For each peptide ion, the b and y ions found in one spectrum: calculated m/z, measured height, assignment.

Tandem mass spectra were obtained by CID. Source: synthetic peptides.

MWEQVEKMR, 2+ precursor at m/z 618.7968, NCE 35
#1 mz = 175.119 RelativeIntensity = 4 label = y1
#2 mz = 306.159 RelativeIntensity = 12 label = y2
#3 mz = 318.127 RelativeIntensity = 31 label = b2
#4 mz = 331.686 RelativeIntensity = 3 label = y5^2
#5 mz = 395.716 RelativeIntensity = 5 label = y6^2
#6 mz = 434.254 RelativeIntensity = 36 label = y3
#7 mz = 447.170 RelativeIntensity = 16 label = b3
#8 mz = 460.237 RelativeIntensity = 18 label = y7^2
#9 mz = 466.221 RelativeIntensity = 4 label = b7^2
#10 mz = 531.741 RelativeIntensity = 6 label = b8^2
#11 mz = 553.277 RelativeIntensity = 64 label = y8^2
#12 mz = 563.297 RelativeIntensity = 49 label = y4
#13 mz = 575.228 RelativeIntensity = 25 label = b4
#14 mz = 662.365 RelativeIntensity = 36 label = y5
#15 mz = 674.297 RelativeIntensity = 13 label = b5
#16 mz = 790.424 RelativeIntensity = 56 label = y6
#17 mz = 803.339 RelativeIntensity = 12 label = b6
#18 mz = 919.467 RelativeIntensity = 100 label = y7
#19 mz = 931.434 RelativeIntensity = 1 label = b7
#20 mz = 1062.475 RelativeIntensity = 13 label = b8
#21 mz = 1105.546 RelativeIntensity = 10 label = y8

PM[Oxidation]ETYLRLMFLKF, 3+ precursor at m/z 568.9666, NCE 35
#1 mz = 166.086 RelativeIntensity = 5 label = y1
#2 mz = 245.095 RelativeIntensity = 13 label = b2
#3 mz = 294.181 RelativeIntensity = 9 label = y2
#4 mz = 343.191 RelativeIntensity = 3 label = y5^2
#5 mz = 374.138 RelativeIntensity = 8 label = b3
#6 mz = 407.265 RelativeIntensity = 5 label = y3
#7 mz = 454.221 RelativeIntensity = 20 label = b7^2
#8 mz = 475.186 RelativeIntensity = 7 label = b4
#9 mz = 477.783 RelativeIntensity = 8 label = y7^2
#10 mz = 510.763 RelativeIntensity = 23 label = b8^2
#11 mz = 534.325 RelativeIntensity = 14 label = y8^2
#12 mz = 554.334 RelativeIntensity = 29 label = y4
#13 mz = 576.283 RelativeIntensity = 18 label = b9^2
#14 mz = 615.857 RelativeIntensity = 7 label = y9^2
#15 mz = 638.249 RelativeIntensity = 5 label = b5
#16 mz = 649.817 RelativeIntensity = 90 label = b10^2
#17 mz = 666.381 RelativeIntensity = 13 label = y10^2
#18 mz = 685.374 RelativeIntensity = 7 label = y5
#19 mz = 706.359 RelativeIntensity = 100 label = b11^2
#20 mz = 730.902 RelativeIntensity = 57 label = y11^2
#21 mz = 751.333 RelativeIntensity = 3 label = b6
#22 mz = 770.407 RelativeIntensity = 54 label = b12^2
#23 mz = 798.458 RelativeIntensity = 3 label = y6
#24 mz = 804.420 RelativeIntensity = 36 label = y12^2
#25 mz = 907.434 RelativeIntensity = 11 label = b7
#26 mz = 1020.518 RelativeIntensity = 3 label = b8
#27 mz = 1151.559 RelativeIntensity = 6 label = b9
#28 mz = 1298.627 RelativeIntensity = 9 label = b10
#29 mz = 1411.711 RelativeIntensity = 4 label = b11

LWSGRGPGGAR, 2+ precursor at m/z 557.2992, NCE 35
#1 mz = 175.119 RelativeIntensity = 22 label = y1
#2 mz = 229.130 RelativeIntensity = 4 label = y5^2
#3 mz = 246.156 RelativeIntensity = 7 label = y2
#4 mz = 257.640 RelativeIntensity = 7 label = y6^2
#5 mz = 300.171 RelativeIntensity = 42 label = b2
#6 mz = 303.178 RelativeIntensity = 4 label = y3
#7 mz = 335.691 RelativeIntensity = 4 label = y7^2
#8 mz = 360.199 RelativeIntensity = 4 label = y4
#9 mz = 364.202 RelativeIntensity = 9 label = y8^2
#10 mz = 387.203 RelativeIntensity = 11 label = b3
#11 mz = 407.718 RelativeIntensity = 27 label = y9^2
#12 mz = 434.725 RelativeIntensity = 9 label = b9^2
#13 mz = 444.224 RelativeIntensity = 7 label = b4
#14 mz = 457.252 RelativeIntensity = 31 label = y5
#15 mz = 470.243 RelativeIntensity = 11 label = b10^2
#16 mz = 500.757 RelativeIntensity = 31 label = y10^2
#17 mz = 514.273 RelativeIntensity = 100 label = y6
#18 mz = 600.325 RelativeIntensity = 49 label = b5
#19 mz = 657.347 RelativeIntensity = 13 label = b6
#20 mz = 727.396 RelativeIntensity = 7 label = y8
#21 mz = 754.399 RelativeIntensity = 44 label = b7
#22 mz = 811.421 RelativeIntensity = 7 label = b8
#23 mz = 814.428 RelativeIntensity = 9 label = y9
#24 mz = 868.442 RelativeIntensity = 9 label = b9
#25 mz = 939.480 RelativeIntensity = 60 label = b10

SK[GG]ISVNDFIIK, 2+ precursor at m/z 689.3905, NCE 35
#1 mz = 260.197 RelativeIntensity = 4 label = y2
#2 mz = 330.177 RelativeIntensity = 20 label = b2
#3 mz = 373.281 RelativeIntensity = 2 label = y3
#4 mz = 375.213 RelativeIntensity = 1 label = y6^2
#5 mz = 443.261 RelativeIntensity = 41 label = b3
#6 mz = 503.254 RelativeIntensity = 2 label = b8^2
#7 mz = 520.349 RelativeIntensity = 10 label = y4
#8 mz = 530.293 RelativeIntensity = 7 label = b4
#9 mz = 559.796 RelativeIntensity = 2 label = b9^2
#10 mz = 616.338 RelativeIntensity = 2 label = b10^2
#11 mz = 629.362 RelativeIntensity = 13 label = b5
#12 mz = 635.376 RelativeIntensity = 7 label = y5
#13 mz = 645.874 RelativeIntensity = 6 label = y10^2
#14 mz = 743.405 RelativeIntensity = 4 label = b6
#15 mz = 749.419 RelativeIntensity = 22 label = y6
#16 mz = 848.488 RelativeIntensity = 17 label = y7
#17 mz = 858.432 RelativeIntensity = 6 label = b7
#18 mz = 935.520 RelativeIntensity = 100 label = y8
#19 mz = 1005.500 RelativeIntensity = 4 label = b8
#20 mz = 1048.604 RelativeIntensity = 100 label = y9
#21 mz = 1118.584 RelativeIntensity = 12 label = b9
#22 mz = 1231.668 RelativeIntensity = 12 label = b10

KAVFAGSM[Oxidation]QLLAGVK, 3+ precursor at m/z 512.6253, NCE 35
#1 mz = 147.113 RelativeIntensity = 4 label = y1
#2 mz = 200.139 RelativeIntensity = 2 label = b2
#3 mz = 246.181 RelativeIntensity = 3 label = y2
#4 mz = 299.208 RelativeIntensity = 8 label = b3
#5 mz = 300.708 RelativeIntensity = 3 label = y6^2
#6 mz = 303.203 RelativeIntensity = 16 label = y3
#7 mz = 331.187 RelativeIntensity = 1 label = b7^2
#8 mz = 364.737 RelativeIntensity = 6 label = y7^2
#9 mz = 374.240 RelativeIntensity = 22 label = y4
#10 mz = 404.705 RelativeIntensity = 9 label = b8^2
#11 mz = 438.255 RelativeIntensity = 20 label = y8^2
#12 mz = 446.276 RelativeIntensity = 11 label = b4
#13 mz = 468.734 RelativeIntensity = 21 label = b9^2
#14 mz = 481.771 RelativeIntensity = 7 label = y9^2
#15 mz = 487.324 RelativeIntensity = 55 label = y5
#16 mz = 517.313 RelativeIntensity = 5 label = b5
#17 mz = 525.276 RelativeIntensity = 17 label = b10^2
#18 mz = 545.800 RelativeIntensity = 6 label = y11^2
#19 mz = 574.335 RelativeIntensity = 8 label = b6
#20 mz = 581.818 RelativeIntensity = 19 label = b11^2
#21 mz = 600.408 RelativeIntensity = 20 label = y6
#22 mz = 617.337 RelativeIntensity = 20 label = b12^2
#23 mz = 619.334 RelativeIntensity = 13 label = y12^2
#24 mz = 645.847 RelativeIntensity = 20 label = b13^2
#25 mz = 661.367 RelativeIntensity = 9 label = b7
#26 mz = 668.868 RelativeIntensity = 2 label = y13^2
#27 mz = 695.382 RelativeIntensity = 100 label = b14^2
#28 mz = 704.387 RelativeIntensity = 4 label = y14^2
#29 mz = 728.466 RelativeIntensity = 27 label = y7
#30 mz = 808.402 RelativeIntensity = 4 label = b8
#31 mz = 875.502 RelativeIntensity = 2 label = y8
#32 mz = 936.461 RelativeIntensity = 2 label = b9

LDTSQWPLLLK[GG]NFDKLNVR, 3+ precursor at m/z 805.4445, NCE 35
#1 mz = 274.187 RelativeIntensity = 3 label = y2
#2 mz = 315.208 RelativeIntensity = 2 label = y5^2
#3 mz = 330.166 RelativeIntensity = 6 label = b3
#4 mz = 372.722 RelativeIntensity = 4 label = y6^2
#5 mz = 388.230 RelativeIntensity = 7 label = y3
#6 mz = 417.198 RelativeIntensity = 3 label = b4
#7 mz = 446.256 RelativeIntensity = 3 label = y7^2
#8 mz = 501.314 RelativeIntensity = 8 label = y4
#9 mz = 503.277 RelativeIntensity = 12 label = y8^2
#10 mz = 545.257 RelativeIntensity = 11 label = b5
#11 mz = 624.346 RelativeIntensity = 14 label = y9^2
#12 mz = 629.409 RelativeIntensity = 12 label = y5
#13 mz = 680.888 RelativeIntensity = 18 label = y10^2
#14 mz = 705.393 RelativeIntensity = 7 label = b11^2
#15 mz = 731.336 RelativeIntensity = 26 label = b6
#16 mz = 737.430 RelativeIntensity = 15 label = y11^2
#17 mz = 744.436 RelativeIntensity = 13 label = y6
#18 mz = 762.414 RelativeIntensity = 26 label = b12^2
#19 mz = 793.972 RelativeIntensity = 35 label = y12^2
#20 mz = 828.389 RelativeIntensity = 5 label = b7
#21 mz = 835.949 RelativeIntensity = 7 label = b13^2
#22 mz = 842.499 RelativeIntensity = 99 label = y13^2
#23 mz = 891.505 RelativeIntensity = 23 label = y7
#24 mz = 893.462 RelativeIntensity = 6 label = b14^2
#25 mz = 935.539 RelativeIntensity = 100 label = y14^2
#26 mz = 941.473 RelativeIntensity = 16 label = b8
#27 mz = 957.510 RelativeIntensity = 7 label = b15^2
#28 mz = 999.568 RelativeIntensity = 32 label = y15^2
#29 mz = 1005.548 RelativeIntensity = 8 label = y8
#30 mz = 1014.052 RelativeIntensity = 9 label = b16^2
#31 mz = 1043.084 RelativeIntensity = 32 label = y16^2
#32 mz = 1054.557 RelativeIntensity = 7 label = b9
#33 mz = 1071.073 RelativeIntensity = 4 label = b17^2
#34 mz = 1093.608 RelativeIntensity = 51 label = y17^2
#35 mz = 1120.607 RelativeIntensity = 8 label = b18^2
#36 mz = 1151.121 RelativeIntensity = 12 label = y18^2
#37 mz = 1167.641 RelativeIntensity = 6 label = b10
#38 mz = 1247.686 RelativeIntensity = 2 label = y9
#39 mz = 1360.770 RelativeIntensity = 1 label = y10

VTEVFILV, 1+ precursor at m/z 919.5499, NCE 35
#1 mz = 330.166 RelativeIntensity = 2 label = b3
#2 mz = 429.234 RelativeIntensity = 2 label = b4
#3 mz = 491.323 RelativeIntensity = 4 label = y4
#4 mz = 576.303 RelativeIntensity = 14 label = b5
#5 mz = 590.391 RelativeIntensity = 14 label = y5
#6 mz = 689.387 RelativeIntensity = 81 label = b6
#7 mz = 802.471 RelativeIntensity = 100 label = b7

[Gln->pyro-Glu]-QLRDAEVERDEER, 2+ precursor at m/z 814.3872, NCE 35
#1 mz = 304.162 RelativeIntensity = 20 label = y2
#2 mz = 348.669 RelativeIntensity = 1 label = b6^2
#3 mz = 381.224 RelativeIntensity = 31 label = b3
#4 mz = 398.203 RelativeIntensity = 14 label = b7^2
#5 mz = 417.191 RelativeIntensity = 4 label = y6^2
#6 mz = 433.204 RelativeIntensity = 43 label = y3
#7 mz = 462.725 RelativeIntensity = 1 label = b8^2
#8 mz = 466.725 RelativeIntensity = 14 label = y7^2
#9 mz = 496.251 RelativeIntensity = 91 label = b4
#10 mz = 531.247 RelativeIntensity = 17 label = y8^2
#11 mz = 540.775 RelativeIntensity = 5 label = b9^2
#12 mz = 548.231 RelativeIntensity = 33 label = y4
#13 mz = 566.765 RelativeIntensity = 17 label = y9^2
#14 mz = 567.289 RelativeIntensity = 5 label = b5
#15 mz = 598.289 RelativeIntensity = 34 label = b10^2
#16 mz = 624.279 RelativeIntensity = 20 label = y10^2
#17 mz = 662.810 RelativeIntensity = 17 label = b11^2
#18 mz = 696.331 RelativeIntensity = 23 label = b6
#19 mz = 702.329 RelativeIntensity = 3 label = y11^2
#20 mz = 704.332 RelativeIntensity = 19 label = y5
#21 mz = 727.331 RelativeIntensity = 100 label = b12^2
#22 mz = 758.871 RelativeIntensity = 5 label = y12^2
#23 mz = 833.375 RelativeIntensity = 3 label = y6
#24 mz = 924.442 RelativeIntensity = 41 label = b8
#25 mz = 932.443 RelativeIntensity = 20 label = y7
#26 mz = 1061.486 RelativeIntensity = 4 label = y8
#27 mz = 1080.543 RelativeIntensity = 22 label = b9
#28 mz = 1132.523 RelativeIntensity = 67 label = y9
#29 mz = 1195.570 RelativeIntensity = 92 label = b10
#30 mz = 1247.550 RelativeIntensity = 20 label = y10
#31 mz = 1324.613 RelativeIntensity = 15 label = b11
#32 mz = 1403.651 RelativeIntensity = 1 label = y11
#33 mz = 1453.655 RelativeIntensity = 65 label = b12

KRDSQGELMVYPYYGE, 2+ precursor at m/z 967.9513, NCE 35
#1 mz = 368.145 RelativeIntensity = 5 label = y3
#2 mz = 400.230 RelativeIntensity = 2 label = b3
#3 mz = 531.209 RelativeIntensity = 3 label = y4
#4 mz = 615.321 RelativeIntensity = 3 label = b5
#5 mz = 628.261 RelativeIntensity = 49 label = y5
#6 mz = 654.324 RelativeIntensity = 5 label = b11^2
#7 mz = 672.342 RelativeIntensity = 2 label = b6
#8 mz = 702.851 RelativeIntensity = 5 label = b12^2
#9 mz = 784.382 RelativeIntensity = 21 label = b13^2
#10 mz = 791.325 RelativeIntensity = 56 label = y6
#11 mz = 801.385 RelativeIntensity = 9 label = b7
#12 mz = 865.914 RelativeIntensity = 36 label = b14^2
#13 mz = 890.393 RelativeIntensity = 3 label = y7
#14 mz = 894.425 RelativeIntensity = 34 label = b15^2
#15 mz = 903.904 RelativeIntensity = 21 label = y15^2
#16 mz = 914.469 RelativeIntensity = 12 label = b8
#17 mz = 1021.434 RelativeIntensity = 3 label = y8
#18 mz = 1045.510 RelativeIntensity = 15 label = b9
#19 mz = 1134.518 RelativeIntensity = 3 label = y9
#20 mz = 1144.578 RelativeIntensity = 68 label = b10
#21 mz = 1263.560 RelativeIntensity = 2 label = y10
#22 mz = 1307.641 RelativeIntensity = 100 label = b11
#23 mz = 1404.694 RelativeIntensity = 1 label = b12
#24 mz = 1567.757 RelativeIntensity = 2 label = b13

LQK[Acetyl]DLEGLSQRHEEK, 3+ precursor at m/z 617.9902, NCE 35
#1 mz = 242.150 RelativeIntensity = 5 label = b2
#2 mz = 276.155 RelativeIntensity = 1 label = y2
#3 mz = 412.255 RelativeIntensity = 4 label = b3
#4 mz = 527.282 RelativeIntensity = 1 label = b4
#5 mz = 542.257 RelativeIntensity = 7 label = y4
#6 mz = 606.802 RelativeIntensity = 31 label = y10^2
#7 mz = 663.344 RelativeIntensity = 10 label = y11^2
#8 mz = 720.857 RelativeIntensity = 22 label = y12^2
#9 mz = 788.908 RelativeIntensity = 8 label = b13^2
#10 mz = 805.910 RelativeIntensity = 100 label = y13^2
#11 mz = 853.429 RelativeIntensity = 3 label = b14^2
#12 mz = 869.940 RelativeIntensity = 5 label = y14^2

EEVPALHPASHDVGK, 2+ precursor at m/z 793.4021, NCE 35
#1 mz = 303.203 RelativeIntensity = 10 label = y3
#2 mz = 614.825 RelativeIntensity = 100 label = y12^2
#3 mz = 639.335 RelativeIntensity = 6 label = b6
#4 mz = 642.321 RelativeIntensity = 10 label = y6
#5 mz = 664.359 RelativeIntensity = 35 label = y13^2
#6 mz = 691.839 RelativeIntensity = 10 label = b13^2
#7 mz = 713.358 RelativeIntensity = 3 label = y7
#8 mz = 720.349 RelativeIntensity = 6 label = b14^2
#9 mz = 728.881 RelativeIntensity = 19 label = y14^2
#10 mz = 776.394 RelativeIntensity = 32 label = b7
#11 mz = 810.410 RelativeIntensity = 58 label = y8
#12 mz = 947.469 RelativeIntensity = 26 label = y9
#13 mz = 1060.553 RelativeIntensity = 3 label = y10
#14 mz = 1131.591 RelativeIntensity = 6 label = y11
#15 mz = 1228.643 RelativeIntensity = 23 label = y12
#16 mz = 1283.601 RelativeIntensity = 13 label = b12
#17 mz = 1382.670 RelativeIntensity = 6 label = b13